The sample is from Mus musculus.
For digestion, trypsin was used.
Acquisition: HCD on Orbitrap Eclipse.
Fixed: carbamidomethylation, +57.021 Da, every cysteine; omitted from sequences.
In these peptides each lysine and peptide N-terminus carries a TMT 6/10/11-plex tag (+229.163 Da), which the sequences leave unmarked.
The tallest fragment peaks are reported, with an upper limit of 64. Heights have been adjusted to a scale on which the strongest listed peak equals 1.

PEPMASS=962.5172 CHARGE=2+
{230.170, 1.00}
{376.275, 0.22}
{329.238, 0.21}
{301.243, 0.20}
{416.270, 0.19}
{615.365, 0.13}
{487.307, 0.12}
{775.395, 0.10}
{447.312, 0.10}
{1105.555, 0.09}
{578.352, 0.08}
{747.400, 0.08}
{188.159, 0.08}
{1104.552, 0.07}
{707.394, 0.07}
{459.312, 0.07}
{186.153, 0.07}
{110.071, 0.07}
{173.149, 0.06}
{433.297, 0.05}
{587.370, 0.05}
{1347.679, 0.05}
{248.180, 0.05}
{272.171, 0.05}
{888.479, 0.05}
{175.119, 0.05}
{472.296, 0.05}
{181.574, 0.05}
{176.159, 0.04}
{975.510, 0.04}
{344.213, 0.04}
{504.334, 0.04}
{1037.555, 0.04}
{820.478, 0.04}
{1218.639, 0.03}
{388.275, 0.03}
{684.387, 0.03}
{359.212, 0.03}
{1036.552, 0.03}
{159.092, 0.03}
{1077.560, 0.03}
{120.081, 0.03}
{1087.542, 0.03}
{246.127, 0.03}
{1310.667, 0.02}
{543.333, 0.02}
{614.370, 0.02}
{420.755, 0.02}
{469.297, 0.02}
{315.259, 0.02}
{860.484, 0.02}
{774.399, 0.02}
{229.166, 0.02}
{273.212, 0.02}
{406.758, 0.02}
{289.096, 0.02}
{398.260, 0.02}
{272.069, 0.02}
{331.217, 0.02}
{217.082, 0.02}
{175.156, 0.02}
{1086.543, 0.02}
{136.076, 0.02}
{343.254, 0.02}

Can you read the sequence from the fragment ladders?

Neutral mass 1923.020 Da (precursor m/z 962.5172, 2+).

For the y series, read from the C-terminus and start from water plus a proton (19.018):
y1 376.275: +357.257 = K(+229.16)
y2 447.312: +71.037 = A
y3 578.352: +131.040 = M
y4 707.394: +129.042 = E
y5 820.478: +113.084 = L/I
y7 1036.552: +216.074 = a gap consistent with D + T, or E + S
Gap from the last y ion to MH+: 887.48 = an unread stretch

b ladder, read from the N-terminal end, beginning with a proton (1.007):
b1 329.238: +328.231 = V with the terminal +229.16
b2 416.270: +87.032 = S
b3 487.307: +71.037 = A
b4 615.365: +128.058 = Q
b5 775.395: +160.030 = C(+57.02)
b6 888.479: +113.084 = L/I
b7 975.510: +87.031 = S
b8 1104.552: +129.042 = E

The matching peptide is VSAQCLSEIEMAK; 1923.021 Da is its calculated mass. The steps do not tell L from I, so the letters chosen there are not shown by the ladders.

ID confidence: 99%
Assignments: intact tag (230.170), y1 (376.275), b1 (329.238), a1 (301.243), b2 (416.270), b4 (615.365), b3 (487.307), b5 (775.395), y2 (447.312), b8 isotope (1105.555), y3 (578.352), a5 (747.400), b8 (1104.552), y4 (707.394), a3 (459.312), a4 (587.370), b6 (888.479), b7 (975.510), y7 isotope (1037.555), y5 (820.478), a2 (388.275), y7 (1036.552), b3-18 (469.297), a6 (860.484), int QC (289.096), b2-18 (398.260), int SE (217.082), b8-18 (1086.543)